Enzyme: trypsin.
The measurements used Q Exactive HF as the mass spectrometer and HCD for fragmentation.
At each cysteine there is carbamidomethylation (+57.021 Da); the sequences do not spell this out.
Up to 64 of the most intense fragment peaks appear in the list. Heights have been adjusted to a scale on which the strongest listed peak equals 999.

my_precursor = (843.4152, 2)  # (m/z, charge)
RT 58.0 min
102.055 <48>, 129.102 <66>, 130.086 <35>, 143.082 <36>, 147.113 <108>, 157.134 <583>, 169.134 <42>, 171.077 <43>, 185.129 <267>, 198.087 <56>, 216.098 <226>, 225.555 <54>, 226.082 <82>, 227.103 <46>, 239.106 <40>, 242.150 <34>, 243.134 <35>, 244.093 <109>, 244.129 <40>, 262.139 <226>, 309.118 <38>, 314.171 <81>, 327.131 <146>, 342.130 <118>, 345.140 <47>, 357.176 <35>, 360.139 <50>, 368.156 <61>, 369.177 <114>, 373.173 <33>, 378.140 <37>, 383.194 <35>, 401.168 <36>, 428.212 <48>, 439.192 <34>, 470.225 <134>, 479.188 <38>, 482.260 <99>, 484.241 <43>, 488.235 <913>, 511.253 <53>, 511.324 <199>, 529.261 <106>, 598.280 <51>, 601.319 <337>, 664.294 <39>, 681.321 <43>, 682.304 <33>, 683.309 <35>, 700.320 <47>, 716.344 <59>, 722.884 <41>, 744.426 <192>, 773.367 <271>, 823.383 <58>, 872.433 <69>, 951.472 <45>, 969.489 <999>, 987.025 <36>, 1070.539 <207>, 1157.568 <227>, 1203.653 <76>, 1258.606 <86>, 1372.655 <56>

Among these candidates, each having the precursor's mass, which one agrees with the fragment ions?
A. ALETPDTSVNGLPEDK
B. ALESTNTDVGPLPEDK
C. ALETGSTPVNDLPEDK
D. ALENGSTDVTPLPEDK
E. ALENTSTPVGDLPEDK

E. Looking at matched b and y ions, we get 7 for A, 9 for B, 8 for C, 9 for D and 16 for E.

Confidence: near certain
Peak annotations:
* 969.489 = y9
* 488.235 = y4
* 157.134 = a2
* 601.319 = y5
* 773.367 = y7
* 185.129 = b2
* 1157.568 = y11
* 216.098 = int NT
* 262.139 = y2
* 1070.539 = y10
* 327.131 = int ENT-H2O
* 470.225 = y4-H2O
* 342.130 = int PED
* 369.177 = int PVGD
* 244.093 = int EN
* 147.113 = y1
* 529.261 = b5
* 482.260 = int PVGDL
* 1258.606 = y12
* 226.082 = int EN-H2O
* 314.171 = b3
* 872.433 = y8
* 129.102 = y1-H2O
* 716.344 = y6
* 1372.655 = y13
* 198.087 = int NT-H2O
* 511.253 = b5-H2O
* 598.280 = b6-H2O
* 428.212 = b4
* 102.055 = E immonium
* 345.140 = int ENT
* 700.320 = b7-NH3
* 227.103 = int PE
* 951.472 = y9-H2O
* 244.129 = y2-H2O
* 383.194 = int GDLP
* 357.176 = int LEN
* 130.086 = y1-NH3
* 243.134 = int LE
* 373.173 = y3-H2O